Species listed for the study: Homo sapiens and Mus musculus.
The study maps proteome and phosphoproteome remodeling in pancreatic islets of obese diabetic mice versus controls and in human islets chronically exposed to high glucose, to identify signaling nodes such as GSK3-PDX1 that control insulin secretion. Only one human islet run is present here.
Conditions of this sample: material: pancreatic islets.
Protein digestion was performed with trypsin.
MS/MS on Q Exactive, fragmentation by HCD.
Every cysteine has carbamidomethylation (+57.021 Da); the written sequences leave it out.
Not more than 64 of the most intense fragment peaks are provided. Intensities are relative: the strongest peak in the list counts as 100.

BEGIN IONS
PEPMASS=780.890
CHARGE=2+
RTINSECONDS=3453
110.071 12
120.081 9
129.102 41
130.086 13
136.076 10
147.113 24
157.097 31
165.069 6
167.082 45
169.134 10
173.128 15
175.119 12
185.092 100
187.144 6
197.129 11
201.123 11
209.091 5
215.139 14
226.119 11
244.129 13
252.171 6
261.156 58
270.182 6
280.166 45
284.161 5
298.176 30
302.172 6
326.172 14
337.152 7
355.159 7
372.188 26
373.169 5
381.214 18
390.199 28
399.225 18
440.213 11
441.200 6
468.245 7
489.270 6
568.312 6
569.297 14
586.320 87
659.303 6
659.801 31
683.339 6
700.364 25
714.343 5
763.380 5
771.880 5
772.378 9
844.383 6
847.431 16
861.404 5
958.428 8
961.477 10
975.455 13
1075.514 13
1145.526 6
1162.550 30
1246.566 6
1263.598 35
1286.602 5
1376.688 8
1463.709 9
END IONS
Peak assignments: {"147.113": "y(1)", "261.156": "y(2)", "390.199": "y(3)", "489.270": "y(4)", "586.320": "y(5)", "700.364": "y(6)", "847.431": "y(7)", "961.477": "y(8)", "1075.514": "y(9)", "1162.550": "y(10)", "1263.598": "y(11)", "1376.688": "y(12)", "1463.709": "y(13)", "185.092": "b(2)", "298.176": "b(3)", "399.225": "b(4)", "714.343": "b(7)", "861.404": "b(8)", "975.455": "b(9)", "129.102": "y(1)-H2O", "130.086": "y(1)-NH3", "244.129": "y(2)-NH3", "372.188": "y(3)-H2O", "373.169": "y(3)-NH3", "568.312": "y(5)-H2O", "569.297": "y(5)-NH3", "683.339": "y(6)-NH3", "1145.526": "y(10)-NH3", "1246.566": "y(11)-NH3", "167.082": "b(2)-H2O", "280.166": "b(3)-H2O", "381.214": "b(4)-H2O", "468.245": "b(5)-H2O", "844.383": "b(8)-NH3", "958.428": "b(9)-NH3", "157.097": "a(2)", "270.182": "a(3)", "771.880": "prec-H2O++", "772.378": "prec-NH3++", "169.134": "internal PV-CO", "173.128": "internal SI-CO", "187.144": "internal IT-CO", "197.129": "internal PV", "201.123": "internal SI", "215.139": "internal IT", "284.161": "internal SIT-H2O", "302.172": "internal SIT", "326.172": "internal PVE", "440.213": "internal NPVE", "120.081": "immonium F"}
Leading candidate: PSITSNNFNPVENK (0.99)
Theoretical neutral mass: 1559.7580 Da
Backbone bonds with an ion: 13 of 13
Taxon: Homo sapiens
Observed mass: 1559.765 Da